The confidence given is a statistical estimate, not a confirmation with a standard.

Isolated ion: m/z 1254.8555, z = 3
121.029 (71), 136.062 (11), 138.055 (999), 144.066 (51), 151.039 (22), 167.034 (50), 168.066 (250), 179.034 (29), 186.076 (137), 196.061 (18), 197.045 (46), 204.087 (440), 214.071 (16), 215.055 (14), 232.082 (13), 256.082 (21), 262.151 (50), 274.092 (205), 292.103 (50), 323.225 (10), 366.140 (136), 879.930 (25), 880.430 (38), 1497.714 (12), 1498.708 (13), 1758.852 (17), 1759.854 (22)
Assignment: none found

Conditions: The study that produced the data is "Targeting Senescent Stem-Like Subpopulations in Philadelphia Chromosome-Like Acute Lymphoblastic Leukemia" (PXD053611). Sample source (organism): Mus musculus. Sample details: run type: fraction series; material: leukemia cells from xenograft; health: CRLF2-rearranged Ph-like B-cell acute lymphoblastic leukemia; treatment: ruxolitinib in vivo; extract: TiO2 phosphopeptide enrichment; mixed channels: ruxolitinib 0, 3, 7, 28, 56 days in two xenograft models; fraction: 20. The protein sample was treated with trypsin for digestion. The instrument in this experiment was Q Exactive HF; ions were fragmented by HCD.